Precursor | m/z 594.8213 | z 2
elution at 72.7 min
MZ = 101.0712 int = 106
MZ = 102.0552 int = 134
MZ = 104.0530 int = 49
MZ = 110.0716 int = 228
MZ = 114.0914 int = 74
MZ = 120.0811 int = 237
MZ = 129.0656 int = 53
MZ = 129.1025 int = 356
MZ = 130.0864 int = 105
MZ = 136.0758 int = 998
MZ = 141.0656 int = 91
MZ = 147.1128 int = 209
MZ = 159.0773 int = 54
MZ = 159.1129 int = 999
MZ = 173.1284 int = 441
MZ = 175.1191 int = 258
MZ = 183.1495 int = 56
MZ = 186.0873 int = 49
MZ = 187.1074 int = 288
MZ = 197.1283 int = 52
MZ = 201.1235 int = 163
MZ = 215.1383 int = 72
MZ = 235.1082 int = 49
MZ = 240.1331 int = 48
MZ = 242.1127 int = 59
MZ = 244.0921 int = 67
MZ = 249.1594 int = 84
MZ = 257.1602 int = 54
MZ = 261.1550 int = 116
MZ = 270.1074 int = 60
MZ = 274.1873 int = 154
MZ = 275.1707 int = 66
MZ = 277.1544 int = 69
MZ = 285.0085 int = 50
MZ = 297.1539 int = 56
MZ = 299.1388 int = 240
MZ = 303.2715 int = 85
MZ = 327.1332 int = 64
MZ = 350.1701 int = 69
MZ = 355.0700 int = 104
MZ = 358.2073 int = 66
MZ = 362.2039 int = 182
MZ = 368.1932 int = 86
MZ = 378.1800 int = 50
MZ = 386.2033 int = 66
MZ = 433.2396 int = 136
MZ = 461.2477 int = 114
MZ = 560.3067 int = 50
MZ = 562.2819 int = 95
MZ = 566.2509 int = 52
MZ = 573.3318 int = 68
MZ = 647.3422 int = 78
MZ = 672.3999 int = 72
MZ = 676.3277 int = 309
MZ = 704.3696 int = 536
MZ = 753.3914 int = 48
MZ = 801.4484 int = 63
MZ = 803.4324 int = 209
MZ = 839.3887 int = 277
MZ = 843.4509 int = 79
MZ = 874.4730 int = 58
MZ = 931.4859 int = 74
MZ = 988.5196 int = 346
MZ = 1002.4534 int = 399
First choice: SLGGAVGSVASGAR
Match confidence: almost certain, 99%
Modifications: none
Theoretical neutral mass: 1187.6258 Da
Precursor mass error: +1.8 ppm
Share of listed intensity explained: 27%
Bond coverage: 9 of 13
Species: Homo sapiens
Neutral mass: 1187.628 Da
Order taken from the database: S1-L2, A10-A13
Peak identities:
MZ = 101.0712 int = 106 ion = ?
MZ = 102.0552 int = 134 ion = ?
MZ = 104.0530 int = 49 ion = ?
MZ = 110.0716 int = 228 ion = ?
MZ = 114.0914 int = 74 ion = ?
MZ = 120.0811 int = 237 ion = ?
MZ = 129.0656 int = 53 ion = ?
MZ = 129.1025 int = 356 ion = ?
MZ = 130.0864 int = 105 ion = ?
MZ = 136.0758 int = 998 ion = ?
MZ = 141.0656 int = 91 ion = ?
MZ = 147.1128 int = 209 ion = ?
MZ = 159.0773 int = 54 ion = ?
MZ = 159.1129 int = 999 ion = ?
MZ = 173.1284 int = 441 ion = a2
MZ = 175.1191 int = 258 ion = y1
MZ = 183.1495 int = 56 ion = ?
MZ = 186.0873 int = 49 ion = GGA internal
MZ = 187.1074 int = 288 ion = ?
MZ = 197.1283 int = 52 ion = ?
MZ = 201.1235 int = 163 ion = b2
MZ = 215.1383 int = 72 ion = ?
MZ = 235.1082 int = 49 ion = ?
MZ = 240.1331 int = 48 ion = b3-H2O
MZ = 242.1127 int = 59 ion = ?
MZ = 244.0921 int = 67 ion = ?
MZ = 249.1594 int = 84 ion = ?
MZ = 257.1602 int = 54 ion = ?
MZ = 261.1550 int = 116 ion = ?
MZ = 270.1074 int = 60 ion = ?
MZ = 274.1873 int = 154 ion = ?
MZ = 275.1707 int = 66 ion = ?
MZ = 277.1544 int = 69 ion = ?
MZ = 285.0085 int = 50 ion = ?
MZ = 297.1539 int = 56 ion = b4-H2O
MZ = 299.1388 int = 240 ion = ?
MZ = 303.2715 int = 85 ion = ?
MZ = 327.1332 int = 64 ion = ?
MZ = 350.1701 int = 69 ion = ?
MZ = 355.0700 int = 104 ion = ?
MZ = 358.2073 int = 66 ion = a5
MZ = 362.2039 int = 182 ion = ?
MZ = 368.1932 int = 86 ion = b5-H2O
MZ = 378.1800 int = 50 ion = ?
MZ = 386.2033 int = 66 ion = b5
MZ = 433.2396 int = 136 ion = ?
MZ = 461.2477 int = 114 ion = y5
MZ = 560.3067 int = 50 ion = y6
MZ = 562.2819 int = 95 ion = ?
MZ = 566.2509 int = 52 ion = ?
MZ = 573.3318 int = 68 ion = ?
MZ = 647.3422 int = 78 ion = y7
MZ = 672.3999 int = 72 ion = ?
MZ = 676.3277 int = 309 ion = ?
MZ = 704.3696 int = 536 ion = y8
MZ = 753.3914 int = 48 ion = ?
MZ = 801.4484 int = 63 ion = ?
MZ = 803.4324 int = 209 ion = y9
MZ = 839.3887 int = 277 ion = ?
MZ = 843.4509 int = 79 ion = ?
MZ = 874.4730 int = 58 ion = y10
MZ = 931.4859 int = 74 ion = y11
MZ = 988.5196 int = 346 ion = y12
MZ = 1002.4534 int = 399 ion = ?

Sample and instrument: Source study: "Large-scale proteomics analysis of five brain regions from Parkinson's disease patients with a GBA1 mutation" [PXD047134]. The sample was taken from Homo sapiens. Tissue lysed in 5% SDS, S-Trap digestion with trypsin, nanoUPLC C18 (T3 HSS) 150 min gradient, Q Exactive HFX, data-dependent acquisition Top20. Sample details: material: brain tissue; clinical group: control. Enzyme: trypsin. The method of fragmentation was HCD.